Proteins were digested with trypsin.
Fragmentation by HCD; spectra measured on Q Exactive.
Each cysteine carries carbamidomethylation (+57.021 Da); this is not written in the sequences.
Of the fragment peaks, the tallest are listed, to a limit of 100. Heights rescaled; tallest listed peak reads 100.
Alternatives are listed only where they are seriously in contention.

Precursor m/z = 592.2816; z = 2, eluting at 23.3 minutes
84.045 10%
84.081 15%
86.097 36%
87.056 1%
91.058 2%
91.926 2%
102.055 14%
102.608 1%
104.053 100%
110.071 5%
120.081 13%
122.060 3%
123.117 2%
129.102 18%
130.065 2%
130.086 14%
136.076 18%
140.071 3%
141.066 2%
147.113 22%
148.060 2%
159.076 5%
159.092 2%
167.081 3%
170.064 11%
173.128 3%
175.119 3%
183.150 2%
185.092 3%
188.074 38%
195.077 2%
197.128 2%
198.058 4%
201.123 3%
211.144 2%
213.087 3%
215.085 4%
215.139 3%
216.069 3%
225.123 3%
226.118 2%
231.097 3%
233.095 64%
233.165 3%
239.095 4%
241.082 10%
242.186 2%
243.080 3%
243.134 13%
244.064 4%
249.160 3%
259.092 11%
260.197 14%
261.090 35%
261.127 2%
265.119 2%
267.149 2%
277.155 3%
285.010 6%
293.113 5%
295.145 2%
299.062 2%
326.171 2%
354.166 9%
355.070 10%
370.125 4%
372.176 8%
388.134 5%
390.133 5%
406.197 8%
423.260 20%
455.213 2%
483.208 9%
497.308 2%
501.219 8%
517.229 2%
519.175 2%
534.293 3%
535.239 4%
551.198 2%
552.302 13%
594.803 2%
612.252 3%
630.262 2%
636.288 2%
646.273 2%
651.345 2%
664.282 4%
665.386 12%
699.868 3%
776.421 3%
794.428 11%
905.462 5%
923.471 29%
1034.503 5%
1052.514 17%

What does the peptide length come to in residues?
Number of residues: 9.

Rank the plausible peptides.
1) MEEELEYLK (0.99)

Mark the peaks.
84.045: imm. E-H2O, 84.081: imm. K-NH3, 86.097: imm. L/I, 102.055: imm. E, 104.053: imm. M, 129.102: y1-H2O, 130.086: y1-NH3, 136.076: imm. Y, 147.113: y1, 215.139: int. EL-CO, 225.123: int. EL-H2O, 231.097: int. EE-CO, 233.095: a2, 241.082: int. EE-H2O, 242.186: y2-H2O, 243.080: b2-H2O, 243.134: int. EL, 249.160: int. YL-CO, 259.092: int. EE, 260.197: y2, 261.090: b2, 265.119: int. EY-CO, 277.155: int. YL, 293.113: int. EY, 354.166: int. EEL-H2O, 370.125: int. EEE-H2O, 372.176: int. EEL, 388.134: int. EEE, 390.133: b3, 406.197: int. LEY, 423.260: y3, 501.219: int. EEEL, 519.175: b4, 534.293: y4-H2O, 535.239: int. ELEY, 552.302: y4, 665.386: y5, 776.421: y6-H2O, 794.428: y6, 905.462: y7-H2O, 923.471: y7, 1034.503: y8-H2O, 1052.514: y8

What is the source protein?
Transcription elongation factor GreA (greA, F4LSX9, Tepidanaerobacter acetatoxydans), residues 16 to 24.

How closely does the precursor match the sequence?
Theoretical m/z 592.2812; mass error +0.7 ppm.

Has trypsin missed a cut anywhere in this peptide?
The peptide contains none.